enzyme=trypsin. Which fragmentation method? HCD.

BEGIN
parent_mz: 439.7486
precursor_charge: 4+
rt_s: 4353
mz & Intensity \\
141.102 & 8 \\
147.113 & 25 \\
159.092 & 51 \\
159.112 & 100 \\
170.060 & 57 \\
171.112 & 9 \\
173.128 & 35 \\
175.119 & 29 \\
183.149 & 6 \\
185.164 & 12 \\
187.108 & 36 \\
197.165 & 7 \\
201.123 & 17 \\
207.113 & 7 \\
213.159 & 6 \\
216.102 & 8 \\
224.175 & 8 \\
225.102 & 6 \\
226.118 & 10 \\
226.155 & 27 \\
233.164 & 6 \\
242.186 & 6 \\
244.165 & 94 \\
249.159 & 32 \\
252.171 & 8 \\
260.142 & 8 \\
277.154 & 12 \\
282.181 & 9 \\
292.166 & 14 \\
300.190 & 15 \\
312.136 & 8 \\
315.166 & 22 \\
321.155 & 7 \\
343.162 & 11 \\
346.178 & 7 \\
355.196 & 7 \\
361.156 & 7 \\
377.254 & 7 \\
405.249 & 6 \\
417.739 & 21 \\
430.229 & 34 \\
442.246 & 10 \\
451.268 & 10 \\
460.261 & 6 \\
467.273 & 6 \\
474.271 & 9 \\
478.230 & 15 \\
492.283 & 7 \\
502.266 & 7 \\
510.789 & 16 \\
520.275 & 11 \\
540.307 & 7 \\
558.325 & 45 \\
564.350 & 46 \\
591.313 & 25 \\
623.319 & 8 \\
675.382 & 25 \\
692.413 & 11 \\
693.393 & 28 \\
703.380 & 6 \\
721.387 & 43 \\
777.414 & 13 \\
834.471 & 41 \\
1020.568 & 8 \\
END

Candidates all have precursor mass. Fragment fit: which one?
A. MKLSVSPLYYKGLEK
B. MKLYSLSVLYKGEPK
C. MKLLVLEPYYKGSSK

It is B, MKLYSLSVLYKGEPK. Matched b and y fragment ions: 3 for A, 13 for B and 3 for C.

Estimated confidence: 0.98
Fragment assignments: y_1+ (147.113); y_2+ (244.165); y_3++ (187.108); y_4+ (430.229); y_5+ (558.325); y_6+ (721.387); y_7+ (834.471); y_7++ (417.739); y_8++ (467.273); y_9+ (1020.568); y_9++ (510.789); b_2+ (260.142); b_5+ (623.319); y_2-H2O+ (226.155); y_3-H2O+ (355.196); y_5-H2O+ (540.307); y_6-H2O+ (703.380); b_10-NH3++ (591.313); LSV-H2O internal (282.181); LSV internal (300.190); KGE internal (315.166); KLY internal (405.249); YKGE internal (478.230); KLYS internal (492.283)